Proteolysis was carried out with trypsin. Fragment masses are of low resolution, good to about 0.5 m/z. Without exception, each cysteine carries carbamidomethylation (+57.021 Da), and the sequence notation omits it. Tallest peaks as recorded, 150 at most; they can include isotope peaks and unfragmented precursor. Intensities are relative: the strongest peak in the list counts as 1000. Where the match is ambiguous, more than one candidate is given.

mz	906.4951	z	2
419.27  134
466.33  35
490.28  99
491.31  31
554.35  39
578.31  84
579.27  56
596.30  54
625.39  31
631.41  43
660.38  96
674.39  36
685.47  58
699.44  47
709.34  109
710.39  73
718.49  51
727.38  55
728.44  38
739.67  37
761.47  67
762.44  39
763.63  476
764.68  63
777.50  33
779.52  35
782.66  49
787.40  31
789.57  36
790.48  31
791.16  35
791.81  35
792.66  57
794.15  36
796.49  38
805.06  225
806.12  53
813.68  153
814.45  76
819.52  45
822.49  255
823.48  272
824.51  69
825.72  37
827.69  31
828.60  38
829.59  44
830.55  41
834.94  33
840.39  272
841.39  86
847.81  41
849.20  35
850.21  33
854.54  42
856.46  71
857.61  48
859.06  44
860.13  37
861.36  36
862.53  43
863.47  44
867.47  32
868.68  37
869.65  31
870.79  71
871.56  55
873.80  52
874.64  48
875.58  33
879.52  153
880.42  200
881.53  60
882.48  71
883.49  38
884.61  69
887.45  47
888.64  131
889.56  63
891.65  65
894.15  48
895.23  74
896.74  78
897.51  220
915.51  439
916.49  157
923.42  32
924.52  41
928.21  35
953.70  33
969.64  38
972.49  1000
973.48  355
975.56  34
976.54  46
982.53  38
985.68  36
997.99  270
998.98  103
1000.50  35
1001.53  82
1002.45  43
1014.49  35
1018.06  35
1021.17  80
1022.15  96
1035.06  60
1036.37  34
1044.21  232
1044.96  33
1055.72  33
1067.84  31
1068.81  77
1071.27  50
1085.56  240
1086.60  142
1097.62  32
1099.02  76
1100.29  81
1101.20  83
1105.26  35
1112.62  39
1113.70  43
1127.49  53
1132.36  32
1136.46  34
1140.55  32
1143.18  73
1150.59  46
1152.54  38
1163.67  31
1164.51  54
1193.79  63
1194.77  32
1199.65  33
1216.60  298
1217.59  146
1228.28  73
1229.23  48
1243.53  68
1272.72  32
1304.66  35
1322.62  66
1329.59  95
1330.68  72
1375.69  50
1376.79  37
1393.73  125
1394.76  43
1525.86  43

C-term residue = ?
Arginine, i.e. R.

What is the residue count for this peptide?
It contains 18 residues.

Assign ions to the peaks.
419.27 y3+
490.28 y4+
491.31 y4+ isotope
578.31 b6-H2O+
596.30 b6+
660.38 y6+
709.34 b7-H2O+
727.38 b7+
761.47 y7+
762.44 y7+ isotope
763.63 y15++
805.06 y16-H2O++
822.49 b8-H2O+
823.48 b8-NH3+
824.51 b8-NH3+ isotope
840.39 b8+
841.39 b8+ isotope
879.52 b9-H2O+
880.42 b9-NH3+
881.53 b9-NH3+ isotope
915.51 y9+
916.49 y9+ isotope
972.49 y10+
973.48 y10+ isotope
976.54 b10-H2O+
1085.56 y11+
1086.60 y11+ isotope
1152.54 b12+
1199.65 y12-NH3+
1216.60 y12+
1217.59 y12+ isotope
1304.66 b14-H2O+
1322.62 b14+
1329.59 y13+
1330.68 y13+ isotope
1375.69 b15-H2O+
1393.73 b15+
1394.76 b15+ isotope
1525.86 y15+

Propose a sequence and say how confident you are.
ANTPVIMIGPGTGLAPFR
Certainty: near certain